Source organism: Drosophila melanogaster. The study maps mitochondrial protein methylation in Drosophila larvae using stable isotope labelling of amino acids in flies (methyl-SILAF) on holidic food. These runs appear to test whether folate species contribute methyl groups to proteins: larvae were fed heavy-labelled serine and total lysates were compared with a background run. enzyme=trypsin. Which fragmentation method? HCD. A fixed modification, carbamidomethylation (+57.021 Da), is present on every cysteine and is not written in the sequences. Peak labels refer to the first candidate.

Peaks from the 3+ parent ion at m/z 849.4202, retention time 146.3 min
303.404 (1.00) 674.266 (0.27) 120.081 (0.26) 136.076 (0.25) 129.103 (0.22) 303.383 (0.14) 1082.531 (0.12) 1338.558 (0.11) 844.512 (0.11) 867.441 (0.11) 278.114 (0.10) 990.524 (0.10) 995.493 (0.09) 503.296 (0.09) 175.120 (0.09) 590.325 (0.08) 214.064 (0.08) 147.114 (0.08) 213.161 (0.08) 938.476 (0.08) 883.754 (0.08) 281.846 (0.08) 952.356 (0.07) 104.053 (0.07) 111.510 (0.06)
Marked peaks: {"175.120": "y1", "503.296": "y4", "590.325": "y5", "867.441": "y7", "938.476": "y8", "995.493": "y9", "1082.531": "y10", "278.114": "b3", "104.053": "imm M", "136.076": "imm Y"}
Putative IDs:
1. GYGLGAMVDILSGVMSGANYSTQVR (confidence 0.90)
Elemental formula: C109H176N30O36S2 | Theoretical neutral mass: 2545.2305 Da | Precursor mass error: +3.2 ppm | Matched intensity: 28% | Bonds covered: 8 of 24